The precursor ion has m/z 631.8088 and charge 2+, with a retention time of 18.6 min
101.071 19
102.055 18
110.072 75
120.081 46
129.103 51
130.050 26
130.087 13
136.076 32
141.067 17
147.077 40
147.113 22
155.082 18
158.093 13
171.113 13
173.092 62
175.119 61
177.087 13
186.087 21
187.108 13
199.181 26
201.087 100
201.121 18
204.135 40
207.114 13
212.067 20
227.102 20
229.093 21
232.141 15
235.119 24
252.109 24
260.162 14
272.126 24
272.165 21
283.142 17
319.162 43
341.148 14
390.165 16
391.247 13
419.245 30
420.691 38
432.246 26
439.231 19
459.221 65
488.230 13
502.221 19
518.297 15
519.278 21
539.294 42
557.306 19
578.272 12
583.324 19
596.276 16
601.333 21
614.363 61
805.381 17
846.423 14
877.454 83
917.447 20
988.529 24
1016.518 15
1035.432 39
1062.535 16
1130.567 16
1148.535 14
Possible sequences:
1. AEANPALHPGQSA [0.99]
Formula: C53H83N17O19 | Calculated monoisotopic mass: 1261.6051 Da | Error: -1.6 ppm | Backbone bonds with an ion: 6 of 12
Annotated peaks: y2 at 177.087, y5 at 459.221, y6 at 596.276, y9 at 877.454, y9^2+ at 439.231, y11 at 1062.535, b2 at 201.087, b3 at 272.126, y6-H2O at 578.272, a2 at 173.092, int ANP at 283.142, int PALH at 419.245, imm Q at 101.071, imm E at 102.055, imm H at 110.072

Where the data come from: Digest: trypsin. The instrument was Q Exactive.